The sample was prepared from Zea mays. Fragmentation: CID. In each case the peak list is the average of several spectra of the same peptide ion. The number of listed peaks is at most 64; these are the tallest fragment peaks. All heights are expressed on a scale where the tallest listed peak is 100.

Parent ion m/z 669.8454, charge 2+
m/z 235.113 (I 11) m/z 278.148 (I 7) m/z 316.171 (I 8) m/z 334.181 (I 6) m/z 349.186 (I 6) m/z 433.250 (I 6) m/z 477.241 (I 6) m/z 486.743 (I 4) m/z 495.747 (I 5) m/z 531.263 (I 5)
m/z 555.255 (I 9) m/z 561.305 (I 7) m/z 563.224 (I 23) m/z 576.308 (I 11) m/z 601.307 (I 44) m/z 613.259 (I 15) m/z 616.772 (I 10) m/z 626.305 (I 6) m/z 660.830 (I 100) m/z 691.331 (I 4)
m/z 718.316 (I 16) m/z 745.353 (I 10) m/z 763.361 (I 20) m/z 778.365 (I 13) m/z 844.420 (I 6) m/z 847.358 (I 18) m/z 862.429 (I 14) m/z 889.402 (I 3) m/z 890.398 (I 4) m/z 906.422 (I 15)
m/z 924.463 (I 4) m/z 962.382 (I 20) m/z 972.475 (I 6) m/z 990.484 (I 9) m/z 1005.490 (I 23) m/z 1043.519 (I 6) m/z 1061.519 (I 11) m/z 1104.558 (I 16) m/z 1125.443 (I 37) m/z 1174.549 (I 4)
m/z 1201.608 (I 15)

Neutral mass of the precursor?
Result 1337.676 Da; calc: (m/z − 1.00728) × 2.

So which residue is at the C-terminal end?
Lysine, symbol K.

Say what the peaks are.
y2 278.148 | y3 349.186 | y4 477.241 | y5 576.308 | y6 691.331 | y7 778.365 | y8 906.422 | y9 1005.490 | y10 1104.558 | y11 1201.608 | y11²⁺ 601.307 | b2 235.113 | b3 334.181 | b4 433.250 | b5 561.305 | b7 763.361 | b8 862.429 | b9 990.484 | b9²⁺ 495.747 | b10 1061.519 | b10²⁺ 531.263 | y8-NH3 889.402 | b3-H2O 316.171 | b7-H2O 745.353 | b8-H2O 844.420 | b9-H2O 972.475 | b9-H2O²⁺ 486.743 | b10-H2O 1043.519 | b11-H2O 1174.549 | p-H2O²⁺ 660.830 | int(PVVQSD) 626.305

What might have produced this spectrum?
HPVVQSDVQAMK
Confidence in the match: 99%

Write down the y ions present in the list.
y2, y3, y4, y5, y6, y7, y8, y9, y10 and y11.

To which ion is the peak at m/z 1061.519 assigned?
m/z 1061.519 is labelled b10, which refers to the first 10 residues (HPVVQSDVQA), charge 1+.